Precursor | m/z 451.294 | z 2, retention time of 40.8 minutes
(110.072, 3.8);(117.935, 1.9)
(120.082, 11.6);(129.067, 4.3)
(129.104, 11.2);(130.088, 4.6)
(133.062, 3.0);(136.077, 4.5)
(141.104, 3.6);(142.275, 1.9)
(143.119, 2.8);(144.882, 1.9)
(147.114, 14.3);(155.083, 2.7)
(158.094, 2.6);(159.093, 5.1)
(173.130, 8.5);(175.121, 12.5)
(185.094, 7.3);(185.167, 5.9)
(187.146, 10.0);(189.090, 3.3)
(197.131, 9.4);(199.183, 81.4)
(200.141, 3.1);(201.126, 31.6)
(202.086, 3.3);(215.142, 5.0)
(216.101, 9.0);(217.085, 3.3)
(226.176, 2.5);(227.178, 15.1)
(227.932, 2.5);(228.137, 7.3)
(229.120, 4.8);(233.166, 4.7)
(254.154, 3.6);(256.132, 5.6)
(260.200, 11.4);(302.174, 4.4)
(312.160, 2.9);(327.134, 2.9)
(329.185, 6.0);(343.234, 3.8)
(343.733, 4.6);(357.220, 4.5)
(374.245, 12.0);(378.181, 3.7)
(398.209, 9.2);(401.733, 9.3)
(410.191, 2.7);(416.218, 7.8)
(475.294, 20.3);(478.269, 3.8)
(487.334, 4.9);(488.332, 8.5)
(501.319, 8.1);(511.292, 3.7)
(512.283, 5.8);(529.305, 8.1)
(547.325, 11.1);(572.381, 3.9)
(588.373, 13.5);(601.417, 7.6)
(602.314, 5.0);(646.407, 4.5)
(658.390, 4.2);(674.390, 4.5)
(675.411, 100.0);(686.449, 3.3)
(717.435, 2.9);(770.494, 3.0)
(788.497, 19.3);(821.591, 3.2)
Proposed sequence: IISLTNLK
Match probability: 0.99
Matched intensity: 63%
Neutral mass: 900.573 Da
Residues whose order the peaks leave open: none
Peak identities: y1 at 147.114; y2 at 260.200; y3 at 374.245; y4 at 475.294; y5 at 588.373; y6 at 675.411; y7 at 788.497; b2 at 227.178; y1-H2O at 129.104; y1-NH3 at 130.088; y3-NH3 at 357.220; y6-NH3 at 658.390; a2 at 199.183; int(IS-CO) at 173.130; int(LT-CO) at 187.146; int(LT-H2O) at 197.131; int(NL-CO) at 200.141; int(IS) at 201.126; int(LT) at 215.142; int(TN) at 216.101; int(NL) at 228.137; int(SLT) at 302.174; int(LTN) at 329.185; int(SLTN) at 416.218

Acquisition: Digestion enzyme: trypsin. Recorded with HCD fragmentation (instrument: Orbitrap Fusion).